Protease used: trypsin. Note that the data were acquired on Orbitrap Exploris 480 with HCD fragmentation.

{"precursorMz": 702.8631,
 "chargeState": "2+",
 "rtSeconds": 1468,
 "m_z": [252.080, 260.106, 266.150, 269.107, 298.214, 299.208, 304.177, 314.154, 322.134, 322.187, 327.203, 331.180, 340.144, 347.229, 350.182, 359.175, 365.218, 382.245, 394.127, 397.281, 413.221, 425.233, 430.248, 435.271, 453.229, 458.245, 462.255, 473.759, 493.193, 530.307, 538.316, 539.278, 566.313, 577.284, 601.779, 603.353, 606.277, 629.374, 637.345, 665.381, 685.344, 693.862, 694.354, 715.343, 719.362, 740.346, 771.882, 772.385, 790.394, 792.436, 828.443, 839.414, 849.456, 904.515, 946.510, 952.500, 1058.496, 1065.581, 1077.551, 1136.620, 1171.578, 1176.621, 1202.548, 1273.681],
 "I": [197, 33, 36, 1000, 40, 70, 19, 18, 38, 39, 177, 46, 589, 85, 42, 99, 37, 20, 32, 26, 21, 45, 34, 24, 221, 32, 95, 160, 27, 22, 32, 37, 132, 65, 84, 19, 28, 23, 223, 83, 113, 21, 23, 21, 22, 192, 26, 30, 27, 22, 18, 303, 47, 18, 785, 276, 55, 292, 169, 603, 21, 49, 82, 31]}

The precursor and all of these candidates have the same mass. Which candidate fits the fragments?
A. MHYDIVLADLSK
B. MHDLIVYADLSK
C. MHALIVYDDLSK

C = MHALIVYDDLSK.

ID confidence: 0.99
Matched peaks: [(269.107, "b2"), (298.214, "int. ALI"), (322.134, "b3-H2O"), (322.187, "int. HAL"), (340.144, "b3"), (347.229, "y3"), (394.127, "int. YDD"), (397.281, "int. ALIV"), (425.233, "a4"), (435.271, "int. HALI"), (453.229, "b4"), (462.255, "y4"), (493.193, "int. VYDD"), (538.316, "a5"), (566.313, "b5"), (577.284, "y5"), (637.345, "y11 2+"), (665.381, "b6"), (693.862, "precursor-H2O 2+"), (694.354, "precursor-NH3 2+"), (740.346, "y6"), (828.443, "b7"), (839.414, "y7"), (952.500, "y8"), (1058.496, "b9"), (1065.581, "y9"), (1136.620, "y10"), (1171.578, "b10"), (1273.681, "y11")]
Probably mixed in: GAVVMPGYVNIGAR, 2+, precursor 702.38. Ions: b4 327.203, b5 458.245, y5 530.307, y6 629.374, y7 792.436, y8 849.456, y9 946.510, y10 1077.551, y11 1176.621